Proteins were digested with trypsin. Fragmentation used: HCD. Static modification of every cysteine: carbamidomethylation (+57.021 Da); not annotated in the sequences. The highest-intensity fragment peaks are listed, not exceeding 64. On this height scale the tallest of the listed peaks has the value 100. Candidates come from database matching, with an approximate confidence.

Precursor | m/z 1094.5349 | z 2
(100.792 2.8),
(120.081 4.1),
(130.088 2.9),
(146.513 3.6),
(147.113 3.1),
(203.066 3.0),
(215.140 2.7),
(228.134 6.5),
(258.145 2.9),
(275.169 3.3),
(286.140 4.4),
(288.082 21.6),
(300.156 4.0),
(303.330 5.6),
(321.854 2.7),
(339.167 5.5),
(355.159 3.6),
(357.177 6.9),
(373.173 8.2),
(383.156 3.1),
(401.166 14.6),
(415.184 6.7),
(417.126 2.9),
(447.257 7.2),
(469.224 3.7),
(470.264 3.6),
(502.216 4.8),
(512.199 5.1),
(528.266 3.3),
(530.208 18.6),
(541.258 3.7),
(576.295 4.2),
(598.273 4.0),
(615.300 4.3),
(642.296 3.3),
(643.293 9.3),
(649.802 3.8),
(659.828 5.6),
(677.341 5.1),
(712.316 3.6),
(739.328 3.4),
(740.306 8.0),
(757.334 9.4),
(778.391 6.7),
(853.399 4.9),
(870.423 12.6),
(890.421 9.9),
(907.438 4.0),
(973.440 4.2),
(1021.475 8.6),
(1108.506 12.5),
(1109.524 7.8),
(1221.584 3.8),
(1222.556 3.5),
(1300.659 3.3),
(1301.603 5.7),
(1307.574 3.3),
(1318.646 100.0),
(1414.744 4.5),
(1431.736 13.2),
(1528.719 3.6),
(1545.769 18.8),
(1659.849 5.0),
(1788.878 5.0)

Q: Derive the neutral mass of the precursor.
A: The m/z less the proton mass (1.00728), all multiplied by 2, is 2187.055 Da.

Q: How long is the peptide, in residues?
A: It has 20 residues.

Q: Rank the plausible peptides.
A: DDGIEINLPISNETTETAQK, almost certain

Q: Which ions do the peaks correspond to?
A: 1318.65 y(12) | 288.08 b(3) | 1545.77 y(14) | 530.21 b(5) | 401.17 b(4) | 1431.74 y(13) | 870.42 b(8) | 1108.51 y(10) | 890.42 y(8)-NH3 | 757.33 b(7) | 643.29 b(6) | 1021.48 y(9) | 373.17 a(4) | 740.31 b(7)-NH3 | 447.26 y(4) | 357.18 EIN internal | 415.18 DGIE internal | 778.39 y(7) | 228.13 IN internal | 1301.60 y(12)-NH3 | 659.83 y(12)²⁺ | 339.17 EIN-H2O internal | 677.34 y(6) | 512.20 b(5)-H2O | 853.40 b(8)-NH3 | 502.22 a(5) | 286.14 DGI internal | 615.30 a(6) | 576.30 y(5) | 907.44 y(8) | 300.16 GIE internal | 1221.58 y(11) | 541.26 PISNE internal | 470.26 IEIN internal | 739.33 b(7)-H2O | 275.17 y(2) | 383.16 b(4)-H2O | 147.11 y(1) | 203.07 a(2) | 258.15 y(2)-NH3 | 130.09 y(1)-NH3

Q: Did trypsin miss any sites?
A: No.

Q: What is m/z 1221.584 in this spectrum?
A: The ion y(11) gives the peak at m/z 1221.584; it corresponds to the last 11 residues (ISNETTETAQK), charge 1+.

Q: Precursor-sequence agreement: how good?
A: Taking 1094.5344 as the calculated m/z, the error equals +0.4 ppm.